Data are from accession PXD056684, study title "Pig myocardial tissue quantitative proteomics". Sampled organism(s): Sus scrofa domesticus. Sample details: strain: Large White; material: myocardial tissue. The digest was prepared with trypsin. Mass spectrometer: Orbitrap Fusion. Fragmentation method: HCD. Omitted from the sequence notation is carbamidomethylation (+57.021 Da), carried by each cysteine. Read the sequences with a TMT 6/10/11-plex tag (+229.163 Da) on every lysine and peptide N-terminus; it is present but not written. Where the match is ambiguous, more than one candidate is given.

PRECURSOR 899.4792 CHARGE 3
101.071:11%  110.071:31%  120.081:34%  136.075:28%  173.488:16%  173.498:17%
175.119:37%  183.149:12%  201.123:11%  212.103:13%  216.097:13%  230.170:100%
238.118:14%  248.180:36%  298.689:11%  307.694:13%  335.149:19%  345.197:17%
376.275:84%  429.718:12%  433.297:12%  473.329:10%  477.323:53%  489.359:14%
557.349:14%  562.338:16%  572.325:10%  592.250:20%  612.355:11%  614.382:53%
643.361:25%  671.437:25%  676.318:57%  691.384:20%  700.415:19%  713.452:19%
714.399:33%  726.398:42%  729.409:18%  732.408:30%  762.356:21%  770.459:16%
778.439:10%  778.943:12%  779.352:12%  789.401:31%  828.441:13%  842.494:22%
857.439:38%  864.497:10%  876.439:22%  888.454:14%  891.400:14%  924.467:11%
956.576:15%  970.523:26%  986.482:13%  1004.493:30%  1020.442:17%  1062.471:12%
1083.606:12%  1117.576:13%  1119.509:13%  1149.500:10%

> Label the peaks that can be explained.
y1+ +K	376.275
y2+ +T	477.323
y3+ +H	614.382
y3++	307.694
y4+ +V	713.452
b1+ +D	345.197
b4+ +GPL	612.355
b5+ +N	726.398
b6+ +M	857.439
b7+ +I	970.523
b8+ +L	1083.606
y3-H2O++	298.689
imm(H)	110.071
tag ion	230.170

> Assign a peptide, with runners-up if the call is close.
DGPLNMILDDGGDLTNLVHTK - 0.99